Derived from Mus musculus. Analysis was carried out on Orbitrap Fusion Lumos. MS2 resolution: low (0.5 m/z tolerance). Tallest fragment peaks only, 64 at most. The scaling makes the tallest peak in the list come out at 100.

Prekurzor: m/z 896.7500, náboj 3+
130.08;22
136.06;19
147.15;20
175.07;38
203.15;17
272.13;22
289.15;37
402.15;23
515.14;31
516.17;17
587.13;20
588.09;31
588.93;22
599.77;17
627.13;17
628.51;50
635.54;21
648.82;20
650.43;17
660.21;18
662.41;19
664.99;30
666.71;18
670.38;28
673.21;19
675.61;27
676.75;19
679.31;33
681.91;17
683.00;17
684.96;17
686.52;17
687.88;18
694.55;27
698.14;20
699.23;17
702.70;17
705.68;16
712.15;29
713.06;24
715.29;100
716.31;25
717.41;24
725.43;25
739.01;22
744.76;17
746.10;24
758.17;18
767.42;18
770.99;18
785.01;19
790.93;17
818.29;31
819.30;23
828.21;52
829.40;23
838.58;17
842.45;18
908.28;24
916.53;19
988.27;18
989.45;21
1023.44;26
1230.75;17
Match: (ac)-AGTPC(cam)NS(ph)EC(cam)MELKM(ox)LLSLLINR (50%); (ac)-AGTPC(cam)NS(ph)EC(cam)M(ox)ELKMLLSLLINR (25%); (ac)-AGT(ph)PC(cam)NSEC(cam)MELKM(ox)LLSLLINR (20%); (ac)-AGTPC(cam)NSEC(cam)MELKM(ox)LLS(ph)LLINR (5%)
Peak labels for the first candidate: 175.07 y1 | 272.13 b3 | 289.15 y2 | 402.15 y3 | 515.14 y4 | 627.13 y15+++ | 628.51 y5 | 687.88 b12-H3PO4++ | 712.15 b7-H3PO4 | 715.29 y6 | 716.31 y6 iso1 | 828.21 y7 | 829.40 y7 iso1 | 1023.44 y16++